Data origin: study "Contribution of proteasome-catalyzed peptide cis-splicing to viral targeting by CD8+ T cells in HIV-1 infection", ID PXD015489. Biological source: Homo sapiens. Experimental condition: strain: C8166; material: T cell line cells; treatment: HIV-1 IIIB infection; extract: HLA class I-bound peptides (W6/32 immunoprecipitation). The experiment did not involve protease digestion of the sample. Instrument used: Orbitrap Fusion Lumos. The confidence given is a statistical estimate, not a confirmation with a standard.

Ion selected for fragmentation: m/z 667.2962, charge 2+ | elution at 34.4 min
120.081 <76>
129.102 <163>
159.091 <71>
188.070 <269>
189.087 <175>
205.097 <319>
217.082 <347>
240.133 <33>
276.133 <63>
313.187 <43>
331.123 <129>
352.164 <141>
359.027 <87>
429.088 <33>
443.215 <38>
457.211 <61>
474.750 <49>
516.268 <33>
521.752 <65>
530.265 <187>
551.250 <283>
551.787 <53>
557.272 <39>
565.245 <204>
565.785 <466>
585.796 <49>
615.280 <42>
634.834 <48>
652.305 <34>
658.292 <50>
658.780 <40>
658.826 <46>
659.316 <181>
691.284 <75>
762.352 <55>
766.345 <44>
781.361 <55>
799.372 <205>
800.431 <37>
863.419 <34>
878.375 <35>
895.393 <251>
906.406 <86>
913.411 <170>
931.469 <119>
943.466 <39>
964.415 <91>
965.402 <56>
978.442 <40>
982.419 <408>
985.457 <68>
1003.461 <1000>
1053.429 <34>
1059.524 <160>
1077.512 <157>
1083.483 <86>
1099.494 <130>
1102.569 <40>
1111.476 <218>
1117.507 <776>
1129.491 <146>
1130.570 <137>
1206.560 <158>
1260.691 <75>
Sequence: SENPSKHDSFW (confident, 99%)
Modified residues: none | Formula: C59H80N16O20 | Explained intensity: 56% | Bond coverage: 7 of 10 | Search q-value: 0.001 | From protein: Nuclear pore complex protein Nup85 (NUP85, Q9BW27) | Residues: 187-197 | Species: Homo sapiens
Matched peaks: 120.081 immonium F; 159.091 immonium W; 189.087 a2; 205.097 y1; 217.082 b2; 313.187 int(PSK); 331.123 b3; 352.164 y2; 565.245 b10++; 652.305 int(PSKHDS); 658.292 p-H2O++; 658.780 p-NH3++; 691.284 y5; 762.352 b7-H2O; 895.393 b8; 906.406 y7; 964.415 b9-H2O; 965.402 b9-NH3; 982.419 b9; 985.457 y8-H2O; 1003.461 y8; 1099.494 y9-H2O; 1111.476 b10-H2O; 1117.507 y9; 1129.491 b10
Probable co-eluting peptide: KEVDRTAMQAW, charge 2, m/z 667.83; its peaks: 276.133 y2; 863.419 y7; 931.469 b8; 978.442 y8; 1059.524 b9; 1077.512 y9; 1206.560 y10